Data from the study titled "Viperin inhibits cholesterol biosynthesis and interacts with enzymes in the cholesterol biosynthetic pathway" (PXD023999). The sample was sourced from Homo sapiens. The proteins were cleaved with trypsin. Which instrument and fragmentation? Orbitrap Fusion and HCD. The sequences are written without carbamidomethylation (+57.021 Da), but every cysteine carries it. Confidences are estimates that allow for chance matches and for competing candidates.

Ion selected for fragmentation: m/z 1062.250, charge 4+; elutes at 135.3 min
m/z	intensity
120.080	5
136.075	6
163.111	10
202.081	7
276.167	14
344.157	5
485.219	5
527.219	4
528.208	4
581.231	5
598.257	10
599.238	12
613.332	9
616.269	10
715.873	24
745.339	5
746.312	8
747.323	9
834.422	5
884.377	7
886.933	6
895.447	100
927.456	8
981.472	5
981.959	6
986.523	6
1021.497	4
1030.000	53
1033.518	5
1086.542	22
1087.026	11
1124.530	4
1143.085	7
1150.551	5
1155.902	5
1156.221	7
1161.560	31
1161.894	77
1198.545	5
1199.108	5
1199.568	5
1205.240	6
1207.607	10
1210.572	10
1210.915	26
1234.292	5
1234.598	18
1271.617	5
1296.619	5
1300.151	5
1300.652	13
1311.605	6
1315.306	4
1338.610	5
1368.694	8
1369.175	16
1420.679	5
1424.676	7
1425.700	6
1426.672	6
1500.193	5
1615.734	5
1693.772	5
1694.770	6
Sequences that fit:
* SNTGGQAFPQCVFDHWQ[Deamidated]ILPGDPFDNSSRPSQVVAETR (medium)
* SNTGGQAFPQCVFDHWQILPGDPFDNSSRPSQVVAETR isolated at M+1 (very low)
Either deamidation, or the instrument picked a heavier isotope.
Protein's organism: Homo sapiens | Neutral mass: 4244.971 Da
Marked peaks (first sequence): 120.080 [Imm-F]; 202.081 [b2]; 276.167 [y2]; 344.157 [int. TGGQ]; 485.219 [int. PQCV]; 527.219 [b6-H2O]; 528.208 [b6-NH3]; 598.257 [b7-H2O]; 599.238 [b7-NH3]; 616.269 [b7]; 715.873 [y13^2+]; 745.339 [b8-H2O]; 746.312 [b8-NH3]; 886.933 [y16-NH3^2+]; 895.447 [y16^2+]; 981.472 [y18^2+]; 986.523 [y9]; 1021.497 [y19-NH3^2+]; 1030.000 [y19^2+]; 1033.518 [y27^3+]; 1086.542 [y20^2+]; 1143.085 [y21^2+]; 1161.894 [y30^3+]; 1199.108 [y22-NH3^2+]; 1207.607 [y22^2+]; 1210.915 [y31^3+]; 1234.598 [y32^3+]; 1300.652 [y23^2+]; 1315.306 [y35^3+]; 1369.175 [y24^2+]; 1426.672 [y25^2+]; 1500.193 [y26^2+]; 1693.772 [y29^2+]